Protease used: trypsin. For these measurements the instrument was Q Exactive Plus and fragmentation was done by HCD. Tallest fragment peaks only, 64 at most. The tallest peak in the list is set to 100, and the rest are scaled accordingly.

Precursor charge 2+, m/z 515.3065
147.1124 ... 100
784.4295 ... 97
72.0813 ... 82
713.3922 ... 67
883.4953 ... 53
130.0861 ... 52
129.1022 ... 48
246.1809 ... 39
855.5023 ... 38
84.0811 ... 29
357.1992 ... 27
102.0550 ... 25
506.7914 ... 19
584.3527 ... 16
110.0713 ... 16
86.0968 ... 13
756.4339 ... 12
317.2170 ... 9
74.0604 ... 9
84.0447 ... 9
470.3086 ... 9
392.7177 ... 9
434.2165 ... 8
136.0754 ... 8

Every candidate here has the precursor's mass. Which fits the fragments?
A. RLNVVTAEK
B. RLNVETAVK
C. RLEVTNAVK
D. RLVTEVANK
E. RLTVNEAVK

E: RLTVNEAVK. Totals of matched b and y ions: 2 for A, 8 for B, 8 for C, 3 for D and 10 for E.

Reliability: 99%
Annotation: 147.1124 y1; 246.1809 y2; 317.2170 y3; 470.3086 b4; 584.3527 b5; 713.3922 b6; 357.1992 b6++; 784.4295 b7; 392.7177 b7++; 883.4953 b8; 129.1022 y1-H2O; 130.0861 y1-NH3; 756.4339 a7; 855.5023 a8; 506.7914 p-NH3++; 72.0813 imm V; 74.0604 imm T; 84.0447 imm E-H2O; 84.0811 imm K-NH3; 86.0968 imm L/I; 102.0550 imm E